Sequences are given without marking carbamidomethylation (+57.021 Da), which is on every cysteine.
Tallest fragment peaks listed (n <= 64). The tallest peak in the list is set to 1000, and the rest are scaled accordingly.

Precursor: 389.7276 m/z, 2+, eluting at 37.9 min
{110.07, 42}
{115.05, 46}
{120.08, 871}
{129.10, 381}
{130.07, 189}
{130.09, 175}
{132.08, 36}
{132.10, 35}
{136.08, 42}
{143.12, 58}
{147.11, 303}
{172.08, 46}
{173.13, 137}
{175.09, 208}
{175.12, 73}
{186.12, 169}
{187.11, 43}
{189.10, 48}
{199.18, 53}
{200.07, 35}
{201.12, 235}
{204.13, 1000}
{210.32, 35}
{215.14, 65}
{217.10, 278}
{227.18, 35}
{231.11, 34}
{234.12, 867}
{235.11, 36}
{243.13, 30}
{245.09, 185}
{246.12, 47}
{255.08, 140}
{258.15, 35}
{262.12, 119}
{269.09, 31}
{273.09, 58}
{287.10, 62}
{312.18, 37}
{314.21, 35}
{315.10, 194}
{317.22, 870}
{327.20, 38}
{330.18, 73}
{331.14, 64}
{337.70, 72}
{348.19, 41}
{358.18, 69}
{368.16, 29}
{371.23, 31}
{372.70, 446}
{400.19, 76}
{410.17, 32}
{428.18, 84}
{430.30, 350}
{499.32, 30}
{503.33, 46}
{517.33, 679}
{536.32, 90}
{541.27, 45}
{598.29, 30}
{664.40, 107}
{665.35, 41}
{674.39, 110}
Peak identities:
  147.11 y(1)
  204.13 y(2)
  317.22 y(3)
  430.30 y(4)
  517.33 y(5)
  664.40 y(6)
  262.12 b(2)
  129.10 y(1)-H2O
  130.09 y(1)-NH3
  186.12 y(2)-H2O
  187.11 y(2)-NH3
  499.32 y(5)-H2O
  245.09 b(2)-NH3
  331.14 b(3)-H2O
  234.12 a(2)
  173.13 int(SI-CO)
  199.18 int(IL-CO)
  201.12 int(SI)
  217.10 int(FS-H2O)
  227.18 int(IL)
  235.11 int(FS)
  314.21 int(SIL)
  330.18 int(FSI-H2O)
  348.19 int(FSI)
  371.23 int(SILG)
  120.08 Imm-F
Potential peptides: {"NFSILGK": 0.99}
Mods: none | Error: +2.8 ppm | Share of listed intensity explained: 72% | Cleavages seen: 6 of 6 | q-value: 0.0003 | Protein match: Mammalian ependymin-related protein 1-like (LOC116299581, A0A6P8I695) | Protein positions: 40-46 | Observed mass: 777.441 Da | Residues whose order the peaks leave open: none

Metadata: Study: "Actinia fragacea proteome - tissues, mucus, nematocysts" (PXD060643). The sample was taken from Actinia fragacea. Sample conditions: extract: SDT buffer protein extract, trypsin digest. Digestion: trypsin. Which instrument and fragmentation? Q Exactive HF and HCD.